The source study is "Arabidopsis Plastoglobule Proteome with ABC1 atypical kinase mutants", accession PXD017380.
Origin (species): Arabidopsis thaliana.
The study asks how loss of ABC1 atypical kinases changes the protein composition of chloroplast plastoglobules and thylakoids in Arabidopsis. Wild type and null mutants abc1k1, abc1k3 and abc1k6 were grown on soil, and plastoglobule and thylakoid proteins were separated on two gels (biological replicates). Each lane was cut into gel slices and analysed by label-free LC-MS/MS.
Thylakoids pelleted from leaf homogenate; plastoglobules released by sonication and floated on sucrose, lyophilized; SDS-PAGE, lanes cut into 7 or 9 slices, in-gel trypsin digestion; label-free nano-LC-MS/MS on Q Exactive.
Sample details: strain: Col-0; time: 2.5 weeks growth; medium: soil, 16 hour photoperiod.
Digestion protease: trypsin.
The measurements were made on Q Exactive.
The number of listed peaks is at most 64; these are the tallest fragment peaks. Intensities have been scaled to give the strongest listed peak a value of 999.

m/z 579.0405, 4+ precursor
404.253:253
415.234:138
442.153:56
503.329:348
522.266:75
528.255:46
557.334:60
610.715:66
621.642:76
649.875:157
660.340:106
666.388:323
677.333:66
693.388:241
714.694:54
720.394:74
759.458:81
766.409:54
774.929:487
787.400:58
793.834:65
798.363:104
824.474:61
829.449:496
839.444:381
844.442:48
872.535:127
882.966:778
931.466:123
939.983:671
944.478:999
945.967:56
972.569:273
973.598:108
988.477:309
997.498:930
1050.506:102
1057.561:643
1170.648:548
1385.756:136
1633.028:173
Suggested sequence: ATFDNSEYSKLIDYYVKEK
Assignment confidence: 99%
Modifications: none
Matched intensity: 73%
Cleavages seen: 13 of 18
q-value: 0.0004
Residues the ladder does not order: A1-F3, Y15-V16, K17-K19
Labelled peaks: 404.253 -> y3 | 415.234 -> y6++ | 649.875 -> y10++ | 666.388 -> y5 | 693.388 -> y11++ | 766.409 -> y12-NH3++ | 774.929 -> y12++ | 829.449 -> y6 | 839.444 -> y13++ | 882.966 -> y14++ | 931.466 -> y15-NH3++ | 939.983 -> y15++ | 944.478 -> y7 | 997.498 -> y16++ | 1057.561 -> y8 | 1170.648 -> y9